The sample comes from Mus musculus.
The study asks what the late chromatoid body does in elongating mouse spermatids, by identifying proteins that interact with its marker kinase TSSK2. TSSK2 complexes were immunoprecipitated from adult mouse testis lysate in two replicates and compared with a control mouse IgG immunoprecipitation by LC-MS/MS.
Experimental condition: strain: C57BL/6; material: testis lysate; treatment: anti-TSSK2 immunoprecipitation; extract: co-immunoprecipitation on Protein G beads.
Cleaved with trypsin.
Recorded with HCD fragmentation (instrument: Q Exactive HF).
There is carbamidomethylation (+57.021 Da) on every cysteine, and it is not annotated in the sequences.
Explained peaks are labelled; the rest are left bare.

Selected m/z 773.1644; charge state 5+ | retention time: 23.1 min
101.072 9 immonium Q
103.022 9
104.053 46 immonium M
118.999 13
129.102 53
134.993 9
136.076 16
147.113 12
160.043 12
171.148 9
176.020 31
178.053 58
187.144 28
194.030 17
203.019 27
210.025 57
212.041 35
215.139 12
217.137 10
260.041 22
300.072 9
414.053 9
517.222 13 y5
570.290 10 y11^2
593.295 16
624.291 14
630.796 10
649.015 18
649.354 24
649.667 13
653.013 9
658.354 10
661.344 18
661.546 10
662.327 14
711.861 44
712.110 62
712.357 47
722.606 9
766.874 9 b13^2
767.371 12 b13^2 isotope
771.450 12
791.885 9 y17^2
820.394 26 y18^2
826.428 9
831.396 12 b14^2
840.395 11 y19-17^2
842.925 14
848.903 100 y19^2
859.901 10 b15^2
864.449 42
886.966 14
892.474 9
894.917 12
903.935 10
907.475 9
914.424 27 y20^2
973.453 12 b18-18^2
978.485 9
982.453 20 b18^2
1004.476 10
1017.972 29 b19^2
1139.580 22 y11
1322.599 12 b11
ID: MCSLHDQLSHLPLEGSTGAMGGGSNGGAPPKRGSPGSEQ
Match confidence: good, 90%
Alternatives: -
Molecular formula: C157H253N51O57S3
Cleavages seen: 11 of 38
Taxon: Mus musculus
Observed mass: 3860.786 Da